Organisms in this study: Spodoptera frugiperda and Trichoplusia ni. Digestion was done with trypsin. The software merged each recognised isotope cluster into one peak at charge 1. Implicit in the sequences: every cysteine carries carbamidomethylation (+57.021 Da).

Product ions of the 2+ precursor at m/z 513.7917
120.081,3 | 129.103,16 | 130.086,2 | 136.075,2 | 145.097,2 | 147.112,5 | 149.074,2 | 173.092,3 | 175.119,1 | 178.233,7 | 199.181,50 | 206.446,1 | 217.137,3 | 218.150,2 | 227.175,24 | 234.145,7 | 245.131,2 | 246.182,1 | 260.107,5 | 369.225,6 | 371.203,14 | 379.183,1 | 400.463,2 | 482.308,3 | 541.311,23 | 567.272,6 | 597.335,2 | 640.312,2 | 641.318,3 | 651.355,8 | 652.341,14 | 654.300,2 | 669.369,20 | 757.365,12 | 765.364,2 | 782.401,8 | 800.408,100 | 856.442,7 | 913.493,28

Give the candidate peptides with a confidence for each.
1. LLMQGLHSK, secure

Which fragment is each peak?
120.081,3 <n/a> | 129.103,16 <y(1)-H2O> | 130.086,2 <y(1)-NH3> | 136.075,2 <n/a> | 145.097,2 <n/a> | 147.112,5 <y(1)> | 149.074,2 <n/a> | 173.092,3 <n/a> | 175.119,1 <n/a> | 178.233,7 <n/a> | 199.181,50 <a(2)> | 206.446,1 <n/a> | 217.137,3 <internal LM-CO> | 218.150,2 <n/a> | 227.175,24 <b(2)> | 234.145,7 <y(2)> | 245.131,2 <internal LM> | 246.182,1 <n/a> | 260.107,5 <internal MQ> | 369.225,6 <n/a> | 371.203,14 <y(3)> | 379.183,1 <n/a> | 400.463,2 <n/a> | 482.308,3 <n/a> | 541.311,23 <y(5)> | 567.272,6 <n/a> | 597.335,2 <n/a> | 640.312,2 <n/a> | 641.318,3 <n/a> | 651.355,8 <y(6)-H2O> | 652.341,14 <y(6)-NH3> | 654.300,2 <n/a> | 669.369,20 <y(6)> | 757.365,12 <n/a> | 765.364,2 <n/a> | 782.401,8 <y(7)-H2O> | 800.408,100 <y(7)> | 856.442,7 <n/a> | 913.493,28 <y(8)>

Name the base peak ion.
Assignment for m/z 800.408: y(7), i.e. the last 7 residues (MQGLHSK), charge 1+.

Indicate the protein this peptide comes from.
WD repeat-containing protein 43 (LOC118276988, A0A9R0DY07, Spodoptera frugiperda), residues 449 to 457; the same sequence is also encoded elsewhere (other genes: 2).

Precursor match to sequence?
Error -0.3 ppm vs. calculated m/z 513.7919.